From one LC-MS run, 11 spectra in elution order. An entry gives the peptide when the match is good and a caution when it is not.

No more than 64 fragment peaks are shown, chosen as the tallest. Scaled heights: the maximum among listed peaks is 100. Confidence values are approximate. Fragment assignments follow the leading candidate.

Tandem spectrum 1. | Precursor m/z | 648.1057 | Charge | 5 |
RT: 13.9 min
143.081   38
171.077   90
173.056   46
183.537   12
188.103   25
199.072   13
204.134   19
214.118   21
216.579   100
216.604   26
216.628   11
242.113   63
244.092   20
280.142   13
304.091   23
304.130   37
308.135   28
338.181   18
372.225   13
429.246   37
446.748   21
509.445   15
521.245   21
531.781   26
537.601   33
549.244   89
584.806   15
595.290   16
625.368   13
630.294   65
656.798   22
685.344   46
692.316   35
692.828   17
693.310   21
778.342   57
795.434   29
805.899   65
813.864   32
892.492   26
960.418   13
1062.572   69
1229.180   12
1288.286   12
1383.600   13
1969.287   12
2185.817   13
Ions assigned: 204.134 [y2 +GK], 372.225 [y4 +PA], 429.246 [y5 +G], 625.368 [y7 +PV], 795.434 [y9 +P[+15.9949]G], 892.492 [y10 +P], 446.748 [y10^2], 1062.572 [y12 +P[+15.9949]G], 531.781 [y12^2], 685.344 [y15^2 +P[+15.9949]GH], 805.899 [y18^2 +P[+15.9949]GA], 537.601 [y18^3], 173.056 [b2 +DG], 244.092 [b3 +A], 693.310 [b15^2], 778.342 [b17^2 +P[+15.9949]G], 813.864 [b18^2 +A], 595.290 [b7-H2O], 143.081 [internal P[+15.9949]G-CO], 171.077 [internal P[+15.9949]G], 242.113 [internal GAP[+15.9949]], 308.135 [internal P[+15.9949]GH], 549.244 [internal P[+15.9949]GAP[+15.9949]GH]
Best hit: DGAP[+15.9949]GAKGDRGENGSP[+15.9949]GAP[+15.9949]GAP[+15.9949]GHP[+15.9949]GPP[+15.9949]GPVGPAGK
Confidence: 30%

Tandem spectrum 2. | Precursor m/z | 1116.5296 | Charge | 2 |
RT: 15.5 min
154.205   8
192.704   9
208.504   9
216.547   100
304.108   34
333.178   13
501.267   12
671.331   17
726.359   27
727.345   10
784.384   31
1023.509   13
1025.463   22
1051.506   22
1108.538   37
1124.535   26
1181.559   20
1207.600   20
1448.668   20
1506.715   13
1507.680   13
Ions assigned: 333.178 [y3 +GEK], 501.267 [y5 +PA], 671.331 [y7 +P[+15.9949]G], 784.384 [y8 +P[+15.9949]], 1051.506 [y11 +PP[+15.9949]G], 1108.538 [y12 +G], 1207.600 [y13 +V], 1506.715 [y16 +P[+15.9949]GE], 1023.509 [y22^2], 726.359 [b8], 1025.463 [b11 +P[+15.9949]GE], 1124.535 [b12 +V], 1181.559 [b13 +G], 1448.668 [b16 +PP[+15.9949]G]
Best hit: GETGPAGRP[+15.9949]GEVGPP[+15.9949]GP[+15.9949]P[+15.9949]GPAGEK
Confidence: 35%

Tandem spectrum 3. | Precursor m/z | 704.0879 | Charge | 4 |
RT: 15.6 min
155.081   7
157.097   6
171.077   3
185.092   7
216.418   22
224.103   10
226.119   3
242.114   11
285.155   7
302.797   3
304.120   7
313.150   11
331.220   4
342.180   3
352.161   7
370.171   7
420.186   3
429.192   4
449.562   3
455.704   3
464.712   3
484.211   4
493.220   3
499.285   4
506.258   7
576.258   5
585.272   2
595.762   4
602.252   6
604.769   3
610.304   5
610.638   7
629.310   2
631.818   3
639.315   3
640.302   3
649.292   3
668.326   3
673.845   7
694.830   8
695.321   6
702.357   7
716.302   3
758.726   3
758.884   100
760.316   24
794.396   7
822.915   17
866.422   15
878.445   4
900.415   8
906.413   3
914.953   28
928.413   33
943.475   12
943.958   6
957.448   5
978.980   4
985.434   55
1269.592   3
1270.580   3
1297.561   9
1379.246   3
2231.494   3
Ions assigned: 878.445 [y9], 673.845 [y14^2], 449.562 [y14^3], 702.357 [y15^2 +G], 758.884 [y16^2 +P[+15.9949]], 506.258 [y16^3], 794.396 [y17^2 +A], 822.915 [y18^2 +G], 866.422 [y19^2 +S], 914.953 [y20^2 +P], 610.304 [y20^3], 943.475 [y21^2 +G], 629.310 [y21^3], 978.980 [y22^2 +A], 639.315 [y28^4], 602.252 [b6], 760.316 [b8 +TG], 429.192 [b9^2 +P], 928.413 [b10 +A], 464.712 [b10^2], 985.434 [b11 +G], 493.220 [b11^2], 585.272 [b13^2 +PS], 1297.561 [b15 +GA], 649.292 [b15^2], 420.186 [b9-H2O^2], 455.704 [b10-H2O^2], 484.211 [b11-H2O^2], 576.258 [b13-H2O^2], 604.769 [b14-H2O^2], 900.415 [a10], 155.081 [internal GP], 157.097 [internal PS-CO], 171.077 [internal P[+15.9949]G], 185.092 [internal PS], 224.103 [internal GPS-H2O], 226.119 [internal PQ], 242.114 [internal GPS], 313.150 [internal AGPS], 610.638 [y20^3 isotope]
Best hit: SGDRGETGPAGPSGAP[+15.9949]GPAGSRGPP[+15.9949]GPQGPR
Confidence: 35%

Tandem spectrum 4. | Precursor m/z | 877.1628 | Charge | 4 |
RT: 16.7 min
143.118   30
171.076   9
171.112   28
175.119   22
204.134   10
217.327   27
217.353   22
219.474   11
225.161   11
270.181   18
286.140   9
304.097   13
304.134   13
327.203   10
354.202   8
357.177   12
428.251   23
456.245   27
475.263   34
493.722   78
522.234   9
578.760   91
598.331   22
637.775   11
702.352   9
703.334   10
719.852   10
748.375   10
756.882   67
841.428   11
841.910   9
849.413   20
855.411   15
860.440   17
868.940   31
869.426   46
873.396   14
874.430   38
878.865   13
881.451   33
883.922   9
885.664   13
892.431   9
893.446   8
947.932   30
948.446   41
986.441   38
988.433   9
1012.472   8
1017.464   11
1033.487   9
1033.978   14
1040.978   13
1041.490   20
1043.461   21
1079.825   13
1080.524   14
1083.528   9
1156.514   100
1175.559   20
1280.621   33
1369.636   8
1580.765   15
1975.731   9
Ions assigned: 204.134 [y2 +GK], 703.334 [y7], 873.396 [y9 +P[+15.9949]G], 986.441 [y10 +P[+15.9949]], 493.722 [y10^2], 1043.461 [y11 +G], 522.234 [y11^2], 1156.514 [y12 +P[+15.9949]], 578.760 [y12^2], 1017.464 [y33^3], 171.112 [b2 +GL], 270.181 [b3 +V], 327.203 [b4 +G], 456.245 [b5 +E], 1033.487 [b23^2], 1175.559 [b26^2 +VGQ], 143.118 [a2], 428.251 [a5], 286.140 [internal VGE]
Best hit: GLVGEP[+15.9949]GPAGSKGESGNKGEP[+15.9949]GAVGQP[+15.9949]GP[+15.9949]P[+15.9949]GPSGEEGK
Confidence: 30%

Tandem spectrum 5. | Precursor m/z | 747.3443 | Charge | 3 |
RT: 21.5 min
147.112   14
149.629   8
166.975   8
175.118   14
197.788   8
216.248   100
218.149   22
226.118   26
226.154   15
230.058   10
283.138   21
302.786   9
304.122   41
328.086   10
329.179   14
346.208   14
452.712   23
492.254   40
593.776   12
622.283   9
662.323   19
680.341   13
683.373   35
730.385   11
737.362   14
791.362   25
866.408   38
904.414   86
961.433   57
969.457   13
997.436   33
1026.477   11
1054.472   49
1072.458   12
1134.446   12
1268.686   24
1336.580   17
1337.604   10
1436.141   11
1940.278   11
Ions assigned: 175.118 [y1 +R], 492.254 [y4 +P[+15.9949]GF], 791.362 [y7 +P[+15.9949]GE], 904.414 [y8 +P[+15.9949]], 452.712 [y8^2], 961.433 [y9 +G], 593.776 [y11^2 +PQ], 622.283 [y12^2 +G], 680.341 [b7], 737.362 [b8 +G], 866.408 [b9 +E], 997.436 [b10 +M], 1054.472 [b11 +G], 1336.580 [b14 +PQG], 1072.458 [y10-NH3], 969.457 [a10], 1026.477 [a11], 226.118 [internal PQ], 283.138 [internal GPQ]
Best hit: RGPP[+15.9949]GAQGEMGPQGP[+15.9949]P[+15.9949]GEP[+15.9949]GFR
Confidence: 35%

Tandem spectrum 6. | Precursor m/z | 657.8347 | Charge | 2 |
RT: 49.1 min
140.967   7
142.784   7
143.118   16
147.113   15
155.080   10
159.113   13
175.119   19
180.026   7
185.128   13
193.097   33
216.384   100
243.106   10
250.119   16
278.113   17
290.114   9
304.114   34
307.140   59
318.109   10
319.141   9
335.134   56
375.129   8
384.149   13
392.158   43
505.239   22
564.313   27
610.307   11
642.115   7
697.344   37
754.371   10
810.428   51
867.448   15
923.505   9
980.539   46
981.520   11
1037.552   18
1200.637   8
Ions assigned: 147.113 [y1 +K], 610.307 [y4 +C[+57.0215]FR], 697.344 [y5 +S], 810.428 [y6 +L], 923.505 [y7 +L], 980.539 [y8 +G], 335.134 [b2 +[+57.0215]-NY], 392.158 [b3 +G], 505.239 [b4 +L], 318.109 [b2-NH3], 375.129 [b3-NH3], 307.140 [a2]
Best hit: [+57.0215]-NYGLLSC[+57.0215]FRK
Confidence: 50%

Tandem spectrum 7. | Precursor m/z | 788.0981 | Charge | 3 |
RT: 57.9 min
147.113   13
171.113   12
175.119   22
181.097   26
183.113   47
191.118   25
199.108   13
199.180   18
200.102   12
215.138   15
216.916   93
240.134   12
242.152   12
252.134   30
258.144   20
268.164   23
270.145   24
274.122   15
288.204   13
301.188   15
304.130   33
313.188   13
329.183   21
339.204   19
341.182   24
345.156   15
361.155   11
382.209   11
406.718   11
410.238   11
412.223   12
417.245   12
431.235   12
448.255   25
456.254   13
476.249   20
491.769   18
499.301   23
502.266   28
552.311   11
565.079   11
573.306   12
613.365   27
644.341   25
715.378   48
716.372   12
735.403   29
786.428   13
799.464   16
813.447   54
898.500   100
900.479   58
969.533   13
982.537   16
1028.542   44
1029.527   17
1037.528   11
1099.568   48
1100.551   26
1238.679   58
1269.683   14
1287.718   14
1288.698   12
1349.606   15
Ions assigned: 147.113 [y1 +K], 898.500 [y10], 969.533 [y11 +A], 1238.679 [y14 +PTA], 502.266 [b5], 573.306 [b6 +A], 644.341 [b7 +A], 715.378 [b8 +A], 982.537 [b11 +PVA], 240.134 [internal AAP], 242.152 [internal VAA], 252.134 [internal APT-H2O], 268.164 [internal APV], 270.145 [internal APT], 313.188 [internal VAAA], 339.204 [internal AAPV], 341.182 [internal AAPT], 410.238 [internal PVAAA]
Best hit: PSAFVAAAPVAAAPTAAPAATTAAPAK
Confidence: 90%
Modified residues: none
Error: +1.4 ppm
Bond coverage: 9 of 26
Cleavage: one end was not made by the enzyme

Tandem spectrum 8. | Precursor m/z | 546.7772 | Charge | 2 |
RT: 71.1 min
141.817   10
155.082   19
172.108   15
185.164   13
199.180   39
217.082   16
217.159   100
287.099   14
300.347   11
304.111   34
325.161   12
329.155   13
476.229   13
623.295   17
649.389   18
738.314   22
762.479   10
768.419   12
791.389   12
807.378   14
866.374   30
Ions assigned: 329.155 [y3 +D[-18.0106]GR], 476.229 [y4 +F], 623.295 [y5 +F], 738.314 [y6 +D], 866.374 [y7 +Q], 199.180 [a2]
Best hit: LLQDFFD[-18.0106]GR
Confidence: 85%
Modified residues: dehydration on D7
Error: -0.1 ppm
Bond coverage: 5 of 8

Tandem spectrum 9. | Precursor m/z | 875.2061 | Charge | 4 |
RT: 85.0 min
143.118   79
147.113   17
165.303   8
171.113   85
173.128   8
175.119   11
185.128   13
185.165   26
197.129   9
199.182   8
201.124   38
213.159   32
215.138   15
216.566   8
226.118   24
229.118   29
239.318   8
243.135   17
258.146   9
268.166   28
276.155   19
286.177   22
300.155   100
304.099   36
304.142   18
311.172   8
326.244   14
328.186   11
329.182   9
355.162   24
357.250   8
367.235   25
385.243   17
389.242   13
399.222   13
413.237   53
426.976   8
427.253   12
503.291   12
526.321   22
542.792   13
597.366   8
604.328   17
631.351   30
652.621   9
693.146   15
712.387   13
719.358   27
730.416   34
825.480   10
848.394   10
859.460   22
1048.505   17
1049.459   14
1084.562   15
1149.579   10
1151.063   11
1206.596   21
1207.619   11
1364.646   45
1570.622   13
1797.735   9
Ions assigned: 175.119 [y1 +R], 503.291 [y4 +TVQ], 631.351 [y6 +GA], 730.416 [y7 +V], 859.460 [y8 +E], 1084.562 [y10 +PQ], 542.792 [y10^2], 1151.063 [y21^2], 1207.619 [y22^2 +L], 229.118 [b2 +EV], 328.186 [b3 +V], 201.124 [a2]
Best hit: EVVILFSAHSLPMSVVN[+0.9840]RGDPYPQEVGATVQR picked at isotope +1
Confidence: 70%
Not ruled out: EVVILFSAHSLPMSVVNRGDPYPQEVGATVQR picked at isotope +2, probability 15%

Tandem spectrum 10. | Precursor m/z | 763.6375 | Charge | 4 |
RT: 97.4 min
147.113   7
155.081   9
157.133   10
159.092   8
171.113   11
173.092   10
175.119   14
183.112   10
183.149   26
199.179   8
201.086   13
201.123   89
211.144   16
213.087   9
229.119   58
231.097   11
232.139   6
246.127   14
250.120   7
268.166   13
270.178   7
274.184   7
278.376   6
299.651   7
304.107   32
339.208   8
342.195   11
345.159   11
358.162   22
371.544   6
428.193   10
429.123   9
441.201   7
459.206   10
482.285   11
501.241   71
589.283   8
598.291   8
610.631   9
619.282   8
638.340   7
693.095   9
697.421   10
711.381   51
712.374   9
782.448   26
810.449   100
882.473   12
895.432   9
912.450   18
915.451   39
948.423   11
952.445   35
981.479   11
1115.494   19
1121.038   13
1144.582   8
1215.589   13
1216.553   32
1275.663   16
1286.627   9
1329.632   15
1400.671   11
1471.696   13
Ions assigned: 175.119 [y1 +R], 619.282 [y4 +C[+57.0215]FH], 895.432 [y6 +LY], 952.445 [y7 +G], 1115.494 [y8 +Y], 1216.553 [y9 +T], 1329.632 [y10 +L], 1400.671 [y11 +A], 1471.696 [y12 +A], 1121.038 [y20^2], 1275.663 [y23^2 +PLV], 501.241 [b4], 598.291 [b5 +P], 299.651 [b5^2], 711.381 [b6 +L], 810.449 [b7 +V], 782.448 [a7], 268.166 [internal PIG], 428.193 [internal PIGC[+57.0215]]
Best hit: TRENPLVPIGC[+57.0215]LGTAAALTYGLYC[+57.0215]FHR picked at isotope +1
Confidence: 99%
Modified residues: carbamidomethylation on C11 and carbamidomethylation on C24
Bond coverage: 13 of 26

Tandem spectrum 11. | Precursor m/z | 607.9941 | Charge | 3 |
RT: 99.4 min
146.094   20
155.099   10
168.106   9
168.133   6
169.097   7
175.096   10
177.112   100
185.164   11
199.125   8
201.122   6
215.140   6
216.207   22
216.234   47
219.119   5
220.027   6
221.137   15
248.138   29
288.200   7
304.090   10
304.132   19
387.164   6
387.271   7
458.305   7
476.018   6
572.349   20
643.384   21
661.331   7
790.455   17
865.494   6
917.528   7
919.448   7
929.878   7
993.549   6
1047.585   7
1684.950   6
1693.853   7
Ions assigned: 288.200 [y2 +LR], 387.271 [y3 +V], 458.305 [y4 +A], 572.349 [y5 +N], 643.384 [y6 +A], 790.455 [y7 +F], 1047.585 [y10 +SGL], 919.448 [b10], 248.138 [a3], 387.164 [internal PAMS]
Best hit: GAFPAMSLSGLFANAVLR
Confidence: 90%
Modified residues: none
Error: -0.1 ppm
Bond coverage: 8 of 17
Cleavage: one end was not made by the enzyme

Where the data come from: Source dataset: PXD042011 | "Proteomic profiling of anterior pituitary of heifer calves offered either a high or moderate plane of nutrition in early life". Taxonomy: Bos taurus. Experimental condition: material: anterior pituitary; time: 21 weeks of age. The sample was digested using trypsin. Fragment spectra were generated by HCD and measured on Q Exactive HF.